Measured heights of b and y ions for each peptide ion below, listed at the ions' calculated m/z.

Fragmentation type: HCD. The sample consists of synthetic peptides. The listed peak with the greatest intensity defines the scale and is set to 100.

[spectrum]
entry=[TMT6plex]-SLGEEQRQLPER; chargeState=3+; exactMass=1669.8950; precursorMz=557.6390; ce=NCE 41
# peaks
mass=175.119, height=100 y1
mass=201.111, height=3 y3 2+
mass=304.162, height=5 y2
mass=317.202, height=16 b1
mass=399.733, height=2 y6 2+
mass=401.214, height=47 y3
mass=430.286, height=18 b2
mass=463.762, height=37 y7 2+
mass=487.308, height=26 b3
mass=514.298, height=21 y4
mass=515.280, height=26 b7 2+
mass=528.283, height=10 y8 2+
mass=579.309, height=26 b8 2+
mass=616.350, height=48 b4
mass=621.315, height=6 y10 2+
mass=635.851, height=18 b9 2+
mass=642.357, height=23 y5
mass=677.857, height=8 y11 2+
mass=684.378, height=4 b10 2+
mass=745.393, height=33 b5
mass=748.899, height=25 b11 2+
mass=873.452, height=9 b6
mass=926.517, height=1 y7
mass=1029.553, height=1 b7

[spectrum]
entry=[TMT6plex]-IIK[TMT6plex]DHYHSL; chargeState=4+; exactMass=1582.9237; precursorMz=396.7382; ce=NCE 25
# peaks
mass=110.071, height=54 Imm-H
mass=132.102, height=19 y1
mass=219.134, height=26 y2
mass=328.661, height=11 y5 2+
mass=343.254, height=15 b1
mass=355.899, height=12 b5 3+
mass=356.193, height=3 y3
mass=386.175, height=2 y6 2+
mass=407.302, height=15 b3 2+
mass=410.253, height=5 b6 3+
mass=455.940, height=41 b7 3+
mass=464.815, height=100 b4 2+
mass=484.950, height=61 b8 3+
mass=519.256, height=9 y4
mass=533.345, height=55 b5 2+
mass=564.804, height=2 y7 2+
mass=614.876, height=80 b6 2+
mass=656.315, height=2 y5
mass=771.342, height=2 y6

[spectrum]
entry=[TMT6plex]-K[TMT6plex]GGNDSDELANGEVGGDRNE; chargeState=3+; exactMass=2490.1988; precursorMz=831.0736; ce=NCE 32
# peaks
mass=418.204, height=31 y3
mass=465.774, height=100 b5 2+
mass=566.804, height=92 b7 2+
mass=631.325, height=92 b8 2+
mass=647.274, height=31 y6
mass=687.867, height=85 b9 2+
mass=723.385, height=69 b10 2+
mass=746.343, height=31 y7
mass=780.407, height=38 b11 2+
mass=808.918, height=15 b12 2+
mass=873.439, height=38 b13 2+
mass=922.973, height=15 b14 2+
mass=932.407, height=31 y9
mass=1037.508, height=8 b17 2+
mass=1046.450, height=31 y10
mass=1117.487, height=31 y11
mass=1230.571, height=8 y12
mass=1359.614, height=8 y13

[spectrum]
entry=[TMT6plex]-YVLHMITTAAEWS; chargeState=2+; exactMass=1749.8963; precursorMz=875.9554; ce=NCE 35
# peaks
mass=292.129, height=22 y2
mass=393.234, height=17 b1
mass=492.302, height=39 b2
mass=493.788, height=93 b6 2+
mass=544.312, height=34 b7 2+
mass=594.836, height=24 b8 2+
mass=605.386, height=100 b3
mass=630.355, height=22 b9 2+
mass=665.873, height=20 b10 2+
mass=730.394, height=5 b11 2+
mass=742.445, height=90 b4
mass=873.485, height=51 b5
mass=986.569, height=22 b6
mass=1087.617, height=5 b7
mass=1259.702, height=2 b9
mass=1330.739, height=2 b10

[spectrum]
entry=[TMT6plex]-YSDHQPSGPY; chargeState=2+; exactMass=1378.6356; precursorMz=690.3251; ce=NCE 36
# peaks
mass=182.081, height=2 y1
mass=279.134, height=54 y2
mass=336.155, height=23 y3
mass=393.234, height=7 b1
mass=423.187, height=6 y4
mass=430.709, height=49 b5 2+
mass=479.235, height=2 b6 2+
mass=480.266, height=4 b2
mass=520.240, height=30 y5
mass=522.751, height=3 b7 2+
mass=551.262, height=4 b8 2+
mass=595.292, height=100 b3
mass=732.351, height=76 b4
mass=860.410, height=57 b5
mass=957.463, height=1 b6
mass=1044.495, height=3 b7
mass=1101.516, height=5 b8

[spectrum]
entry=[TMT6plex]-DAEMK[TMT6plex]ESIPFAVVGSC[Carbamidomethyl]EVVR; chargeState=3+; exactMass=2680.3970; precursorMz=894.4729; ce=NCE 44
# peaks
mass=175.119, height=68 y1
mass=274.187, height=13 y2
mass=345.197, height=64 b1
mass=373.256, height=31 y3
mass=416.234, height=38 b2
mass=502.298, height=5 y4
mass=517.291, height=42 b5 2+
mass=545.277, height=67 b3
mass=581.813, height=79 b6 2+
mass=625.329, height=100 b7 2+
mass=662.329, height=9 y5
mass=676.317, height=27 b4
mass=681.871, height=57 b8 2+
mass=730.397, height=9 b9 2+
mass=749.361, height=5 y6
mass=803.931, height=19 b10 2+
mass=806.383, height=31 y7
mass=839.450, height=19 b11 2+
mass=888.984, height=4 b12 2+
mass=905.451, height=35 y8
mass=1004.519, height=20 y9
mass=1033.575, height=7 b5
mass=1075.556, height=21 y10
mass=1162.618, height=10 b6
mass=1222.625, height=14 y11
mass=1249.650, height=11 b7
mass=1319.678, height=54 y12

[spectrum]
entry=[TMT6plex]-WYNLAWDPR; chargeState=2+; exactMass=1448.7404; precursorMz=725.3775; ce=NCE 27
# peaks
mass=175.119, height=2 y1
mass=272.172, height=100 y2
mass=416.250, height=2 b1
mass=579.313, height=1 b2
mass=806.440, height=1 b4
mass=877.477, height=2 b5
mass=1178.583, height=33 b7

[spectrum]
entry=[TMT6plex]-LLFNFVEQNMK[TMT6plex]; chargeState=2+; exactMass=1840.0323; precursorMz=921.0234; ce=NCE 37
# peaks
mass=343.254, height=100 b1
mass=376.276, height=68 y1
mass=456.338, height=63 b2
mass=507.316, height=18 y2
mass=603.407, height=39 b3
mass=621.359, height=21 y3
mass=717.450, height=28 b4
mass=749.418, height=28 y4
mass=864.518, height=44 b5
mass=878.460, height=30 y5
mass=963.586, height=20 b6
mass=977.529, height=22 y6
mass=1092.629, height=15 b7
mass=1124.597, height=17 y7
mass=1220.688, height=11 b8
mass=1238.640, height=12 y8
mass=1334.731, height=6 b9
mass=1385.708, height=16 y9
mass=1498.793, height=11 y10